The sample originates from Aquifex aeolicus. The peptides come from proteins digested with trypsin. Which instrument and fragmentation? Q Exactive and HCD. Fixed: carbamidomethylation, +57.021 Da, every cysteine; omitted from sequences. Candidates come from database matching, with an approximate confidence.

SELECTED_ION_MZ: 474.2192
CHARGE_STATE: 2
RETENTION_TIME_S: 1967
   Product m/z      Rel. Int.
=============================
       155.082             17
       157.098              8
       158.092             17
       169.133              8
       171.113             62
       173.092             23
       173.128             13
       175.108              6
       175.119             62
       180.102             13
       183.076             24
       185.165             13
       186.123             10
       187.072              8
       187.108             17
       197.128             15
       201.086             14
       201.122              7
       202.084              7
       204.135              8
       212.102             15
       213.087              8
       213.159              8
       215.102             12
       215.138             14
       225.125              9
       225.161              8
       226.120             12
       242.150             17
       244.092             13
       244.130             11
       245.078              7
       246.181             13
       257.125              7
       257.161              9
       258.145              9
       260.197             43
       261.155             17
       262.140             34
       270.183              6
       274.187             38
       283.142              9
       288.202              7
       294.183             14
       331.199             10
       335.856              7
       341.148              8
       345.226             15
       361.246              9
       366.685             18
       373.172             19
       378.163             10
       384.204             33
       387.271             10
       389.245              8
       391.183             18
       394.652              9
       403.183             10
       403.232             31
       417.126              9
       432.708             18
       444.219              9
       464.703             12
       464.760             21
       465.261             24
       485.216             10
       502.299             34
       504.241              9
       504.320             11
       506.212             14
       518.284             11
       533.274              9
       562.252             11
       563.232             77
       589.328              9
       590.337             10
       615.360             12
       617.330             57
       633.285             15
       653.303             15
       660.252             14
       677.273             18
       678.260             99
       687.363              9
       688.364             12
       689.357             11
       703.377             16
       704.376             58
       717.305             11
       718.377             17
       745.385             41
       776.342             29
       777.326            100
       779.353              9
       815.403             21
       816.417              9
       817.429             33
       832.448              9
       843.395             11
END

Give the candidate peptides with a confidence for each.
1. GIVDGN(+0.98)EDK | near certain, 99%

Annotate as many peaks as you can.
b2: 171.113
y2-H2O: 244.130
y2: 262.140
b3: 270.183
y3-H2O: 373.172
y3: 391.183
internal DGN(+0.98)E: 417.126
y4: 506.212
y5: 563.232
y6-H2O: 660.252
y6: 678.260
y7: 777.326

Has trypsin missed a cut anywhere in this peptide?
No missed sites.

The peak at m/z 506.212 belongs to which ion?
mz=506.212; ion=y4; description=the last 4 residues (NEDK), charge 1+

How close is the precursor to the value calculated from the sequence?
The calculated m/z comes out at 474.2195, for an error of -0.5 ppm.

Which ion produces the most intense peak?
Peak at m/z 777.326, assigned y7: the last 7 residues (VDGNEDK), charge 1+.